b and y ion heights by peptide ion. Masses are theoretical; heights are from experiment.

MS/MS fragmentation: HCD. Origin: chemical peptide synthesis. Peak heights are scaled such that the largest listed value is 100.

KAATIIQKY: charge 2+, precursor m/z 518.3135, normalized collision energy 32
<p m="182.081" h="46"/> "y(1)"
<p m="200.139" h="14"/> "b(2)"
<p m="271.176" h="18"/> "b(3)"
<p m="310.176" h="100"/> "y(2)"
<p m="372.224" h="11"/> "b(4)"
<p m="438.235" h="25"/> "y(3)"
<p m="485.308" h="75"/> "b(5)"
<p m="551.319" h="29"/> "y(4)"
<p m="598.392" h="71"/> "b(6)"
<p m="664.403" h="14"/> "y(5)"
<p m="726.451" h="61"/> "b(7)"
<p m="765.451" h="18"/> "y(6)"
<p m="836.488" h="43"/> "y(7)"
<p m="854.546" h="7"/> "b(8)"
<p m="907.525" h="39"/> "y(8)"

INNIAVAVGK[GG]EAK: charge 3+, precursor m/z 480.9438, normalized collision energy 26
<p m="147.113" h="14"/> "y(1)"
<p m="218.150" h="8"/> "y(2)"
<p m="228.134" h="20"/> "b(2)"
<p m="323.680" h="4"/> "y(5)^2"
<p m="342.177" h="18"/> "b(3)"
<p m="347.193" h="3"/> "y(3)"
<p m="373.214" h="18"/> "y(6)^2"
<p m="408.732" h="12"/> "y(7)^2"
<p m="455.261" h="9"/> "b(4)"
<p m="458.267" h="4"/> "y(8)^2"
<p m="526.298" h="23"/> "b(5)"
<p m="589.330" h="14"/> "y(4)"
<p m="607.349" h="14"/> "y(11)^2"
<p m="625.367" h="21"/> "b(6)"
<p m="646.352" h="100"/> "y(5)"
<p m="664.370" h="32"/> "y(12)^2"
<p m="696.404" h="22"/> "b(7)"
<p m="745.420" h="50"/> "y(6)"
<p m="816.457" h="46"/> "y(7)"
<p m="915.526" h="12"/> "y(8)"
<p m="986.563" h="20"/> "y(9)"

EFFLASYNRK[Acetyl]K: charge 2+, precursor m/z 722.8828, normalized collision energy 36
<p m="147.113" h="2"/> "y(1)"
<p m="277.118" h="65"/> "b(2)"
<p m="317.218" h="6"/> "y(2)"
<p m="375.716" h="2"/> "y(5)^2"
<p m="419.233" h="6"/> "y(6)^2"
<p m="424.187" h="20"/> "b(3)"
<p m="454.751" h="10"/> "y(7)^2"
<p m="473.319" h="4"/> "y(3)"
<p m="511.293" h="9"/> "y(8)^2"
<p m="537.271" h="2"/> "b(4)"
<p m="584.827" h="8"/> "y(9)^2"
<p m="587.362" h="9"/> "y(4)"
<p m="658.362" h="2"/> "y(10)^2"
<p m="750.426" h="17"/> "y(5)"
<p m="837.458" h="64"/> "y(6)"
<p m="908.495" h="100"/> "y(7)"
<p m="1021.579" h="47"/> "y(8)"
<p m="1168.647" h="25"/> "y(9)"

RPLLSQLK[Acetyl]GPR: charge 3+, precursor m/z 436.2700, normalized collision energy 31
<p m="175.119" h="15"/> "y(1)"
<p m="240.668" h="2"/> "b(4)^2"
<p m="250.153" h="9"/> "y(4)^2"
<p m="254.161" h="9"/> "b(2)"
<p m="272.172" h="11"/> "y(2)"
<p m="306.695" h="4"/> "y(5)^2"
<p m="329.193" h="88"/> "y(3)"
<p m="367.245" h="45"/> "b(3)"
<p m="480.329" h="39"/> "b(4)"
<p m="499.299" h="100"/> "y(4)"
<p m="566.846" h="3"/> "b(10)^2"
<p m="567.361" h="20"/> "b(5)"
<p m="612.383" h="56"/> "y(5)"
<p m="695.420" h="47"/> "b(6)"
<p m="740.441" h="9"/> "y(6)"
<p m="808.504" h="16"/> "b(7)"
<p m="827.473" h="8"/> "y(7)"

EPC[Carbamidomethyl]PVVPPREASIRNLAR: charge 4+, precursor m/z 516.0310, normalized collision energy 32
<p m="175.119" h="3"/> "y(1)"
<p m="428.249" h="2"/> "y(11)^3"
<p m="450.772" h="4"/> "y(8)^2"
<p m="460.600" h="63"/> "y(12)^3"
<p m="493.623" h="23"/> "y(13)^3"
<p m="516.768" h="4"/> "b(9)^2"
<p m="526.646" h="14"/> "y(14)^3"
<p m="558.997" h="100"/> "y(15)^3"
<p m="612.340" h="22"/> "y(16)^3"
<p m="690.397" h="3"/> "y(12)^2"
<p m="739.931" h="1"/> "y(13)^2"

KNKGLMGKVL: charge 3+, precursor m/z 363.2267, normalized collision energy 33
<p m="132.102" h="56"/> "y(1)"
<p m="186.124" h="100"/> "b(3)^2"
<p m="231.170" h="20"/> "y(2)"
<p m="243.145" h="20"/> "b(2)"
<p m="359.265" h="7"/> "y(3)"
<p m="371.240" h="2"/> "b(3)"
<p m="416.287" h="32"/> "y(4)"
<p m="423.267" h="5"/> "y(8)^2"
<p m="428.262" h="10"/> "b(4)"
<p m="429.255" h="7"/> "b(8)^2"
<p m="541.346" h="5"/> "b(5)"
<p m="547.327" h="10"/> "y(5)"
<p m="672.386" h="7"/> "b(6)"
<p m="729.408" h="24"/> "b(7)"
<p m="857.503" h="5"/> "b(8)"

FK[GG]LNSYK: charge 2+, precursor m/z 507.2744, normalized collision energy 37
<p m="147.113" h="42"/> "y(1)"
<p m="310.176" h="22"/> "y(2)"
<p m="390.214" h="6"/> "b(2)"
<p m="397.208" h="29"/> "y(3)"
<p m="433.740" h="4"/> "y(6)^2"
<p m="503.298" h="7"/> "b(3)"
<p m="511.251" h="32"/> "y(4)"
<p m="617.341" h="2"/> "b(4)"
<p m="624.335" h="100"/> "y(5)"
<p m="704.373" h="4"/> "b(5)"
<p m="866.473" h="22"/> "y(6)"

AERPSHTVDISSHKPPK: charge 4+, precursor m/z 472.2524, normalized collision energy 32
<p m="147.113" h="17"/> "y(1)"
<p m="201.087" h="4"/> "b(2)"
<p m="244.166" h="31"/> "y(2)"
<p m="303.690" h="10"/> "y(5)^2"
<p m="331.830" h="1"/> "b(9)^3"
<p m="339.670" h="38"/> "b(6)^2"
<p m="341.218" h="100"/> "y(3)"
<p m="347.206" h="5"/> "y(6)^2"
<p m="357.188" h="12"/> "b(3)"
<p m="390.193" h="41"/> "b(7)^2"
<p m="439.728" h="8"/> "b(8)^2"
<p m="447.264" h="12"/> "y(8)^2"
<p m="449.246" h="2"/> "y(12)^3"
<p m="454.241" h="3"/> "b(4)"
<p m="469.313" h="23"/> "y(4)"
<p m="478.256" h="2"/> "y(13)^3"
<p m="497.241" h="92"/> "b(9)^2"
<p m="504.777" h="18"/> "y(9)^2"
<p m="515.930" h="13"/> "b(14)^3"
<p m="541.273" h="30"/> "b(5)"
<p m="548.281" h="7"/> "b(15)^3"
<p m="553.783" h="10"/> "b(10)^2"
<p m="554.311" h="20"/> "y(10)^2"
<p m="580.632" h="8"/> "b(16)^3"
<p m="597.299" h="7"/> "b(11)^2"
<p m="604.835" h="13"/> "y(11)^2"
<p m="605.655" h="2"/> "y(16)^3"
<p m="606.372" h="6"/> "y(5)"
<p m="640.815" h="3"/> "b(12)^2"
<p m="678.332" h="24"/> "b(6)"
<p m="693.404" h="6"/> "y(6)"
<p m="709.345" h="4"/> "b(13)^2"
<p m="773.392" h="11"/> "b(14)^2"
<p m="779.379" h="3"/> "b(7)"
<p m="780.436" h="12"/> "y(7)"
<p m="878.448" h="2"/> "b(8)"
<p m="893.520" h="2"/> "y(8)"
<p m="993.475" h="7"/> "b(9)"
<p m="1008.547" h="5"/> "y(9)"
<p m="1106.559" h="1"/> "b(10)"
<p m="1193.591" h="1"/> "b(11)"
<p m="1280.623" h="2"/> "b(12)"

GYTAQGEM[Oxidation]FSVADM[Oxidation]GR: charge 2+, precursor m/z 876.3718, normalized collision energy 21
<p m="175.119" h="4"/> "y(1)"
<p m="221.092" h="7"/> "b(2)"
<p m="232.140" h="15"/> "y(2)"
<p m="322.140" h="29"/> "b(3)"
<p m="379.176" h="21"/> "y(3)"
<p m="393.177" h="23"/> "b(4)"
<p m="494.203" h="41"/> "y(4)"
<p m="521.235" h="36"/> "b(5)"
<p m="565.240" h="90"/> "y(5)"
<p m="578.257" h="7"/> "b(6)"
<p m="664.308" h="27"/> "y(6)"
<p m="680.287" h="53"/> "y(12)^2"
<p m="707.299" h="17"/> "b(7)"
<p m="715.806" h="65"/> "y(13)^2"
<p m="751.340" h="44"/> "y(7)"
<p m="766.329" h="68"/> "y(14)^2"
<p m="847.861" h="2"/> "y(15)^2"
<p m="854.335" h="16"/> "b(8)"
<p m="898.409" h="35"/> "y(8)"
<p m="1001.403" h="18"/> "b(9)"
<p m="1045.444" h="30"/> "y(9)"
<p m="1088.435" h="7"/> "b(10)"
<p m="1174.487" h="16"/> "y(10)"
<p m="1187.504" h="21"/> "b(11)"
<p m="1231.508" h="100"/> "y(11)"
<p m="1258.541" h="13"/> "b(12)"
<p m="1359.567" h="30"/> "y(12)"
<p m="1373.568" h="7"/> "b(13)"
<p m="1430.604" h="7"/> "y(13)"
<p m="1520.603" h="5"/> "b(14)"
<p m="1577.625" h="2"/> "b(15)"

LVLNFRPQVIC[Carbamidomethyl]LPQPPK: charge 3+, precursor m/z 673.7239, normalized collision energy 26
<p m="147.113" h="3"/> "y(1)"
<p m="213.160" h="36"/> "b(2)"
<p m="244.166" h="15"/> "y(2)"
<p m="283.668" h="1"/> "y(5)^2"
<p m="326.244" h="2"/> "b(3)"
<p m="341.218" h="100"/> "y(3)"
<p m="420.226" h="1"/> "y(7)^2"
<p m="476.768" h="1"/> "y(8)^2"
<p m="484.787" h="2"/> "b(8)^2"
<p m="534.322" h="2"/> "b(9)^2"
<p m="566.330" h="17"/> "y(5)"
<p m="670.879" h="1"/> "b(11)^2"
<p m="679.414" h="5"/> "y(6)"
<p m="716.908" h="4"/> "y(12)^2"
<p m="743.456" h="2"/> "b(6)"
<p m="790.443" h="9"/> "y(13)^2"
<p m="839.444" h="14"/> "y(7)"
<p m="839.977" h="1"/> "b(14)^2"
<p m="847.464" h="26"/> "y(14)^2"
<p m="904.006" h="73"/> "y(15)^2"
<p m="952.528" h="6"/> "y(8)"
<p m="953.540" h="10"/> "y(16)^2"
<p m="968.568" h="8"/> "b(8)"
<p m="1051.597" h="2"/> "y(9)"
<p m="1067.636" h="4"/> "b(9)"
<p m="1180.720" h="2"/> "b(10)"
<p m="1276.708" h="3"/> "y(11)"
<p m="1340.751" h="2"/> "b(11)"

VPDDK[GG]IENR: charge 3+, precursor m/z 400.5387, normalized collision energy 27
<p m="175.119" h="12"/> "y(1)"
<p m="197.128" h="4"/> "b(2)"
<p m="266.148" h="1"/> "y(4)^2"
<p m="289.162" h="20"/> "y(2)"
<p m="312.155" h="2"/> "b(3)"
<p m="335.164" h="2"/> "b(5)^2"
<p m="387.217" h="3"/> "y(5)^2"
<p m="418.204" h="58"/> "y(3)"
<p m="427.182" h="3"/> "b(4)"
<p m="444.730" h="2"/> "y(6)^2"
<p m="502.244" h="5"/> "y(7)^2"
<p m="513.249" h="8"/> "b(8)^2"
<p m="531.289" h="25"/> "y(4)"
<p m="550.770" h="100"/> "y(8)^2"
<p m="669.320" h="4"/> "b(5)"
<p m="773.426" h="5"/> "y(5)"
<p m="888.453" h="8"/> "y(6)"
<p m="1003.480" h="9"/> "y(7)"